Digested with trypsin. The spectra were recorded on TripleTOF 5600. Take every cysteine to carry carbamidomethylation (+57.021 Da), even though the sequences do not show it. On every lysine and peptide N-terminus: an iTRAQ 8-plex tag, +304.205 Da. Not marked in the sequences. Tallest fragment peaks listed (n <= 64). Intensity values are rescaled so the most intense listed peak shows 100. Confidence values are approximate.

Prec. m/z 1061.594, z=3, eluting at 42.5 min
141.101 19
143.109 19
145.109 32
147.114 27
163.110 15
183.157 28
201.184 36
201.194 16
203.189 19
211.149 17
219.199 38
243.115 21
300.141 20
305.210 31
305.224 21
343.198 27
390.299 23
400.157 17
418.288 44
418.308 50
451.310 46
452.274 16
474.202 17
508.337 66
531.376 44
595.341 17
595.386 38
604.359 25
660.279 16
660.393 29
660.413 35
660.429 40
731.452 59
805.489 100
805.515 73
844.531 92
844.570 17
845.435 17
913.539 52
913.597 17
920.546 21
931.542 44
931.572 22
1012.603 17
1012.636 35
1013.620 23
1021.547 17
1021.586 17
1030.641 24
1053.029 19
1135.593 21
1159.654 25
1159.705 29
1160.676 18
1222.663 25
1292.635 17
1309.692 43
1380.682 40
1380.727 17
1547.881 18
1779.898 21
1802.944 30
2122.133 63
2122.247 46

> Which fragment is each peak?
{"y1 +K": 451.310, "y2 +G": 508.337, "y5 +PLS": 805.515, "y6 +D": 920.546, "y7 +T": 1021.586, "y9 +SN": 1222.663, "y10 +S": 1309.692, "y11 +A": 1380.727, "b2 +II": 531.376, "b3 +E": 660.429, "b4 +A": 731.452, "b5 +L": 844.531, "b6 +S": 931.572, "b7 +V": 1030.641, "b8 +E": 1159.705, "b15": 1802.944, "b7-H2O": 1012.636, "a1": 390.299, "intact tag": 305.210}

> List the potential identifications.
IIEALSVEGSSGQNIASSNTDPLSGK (confidence 0.99)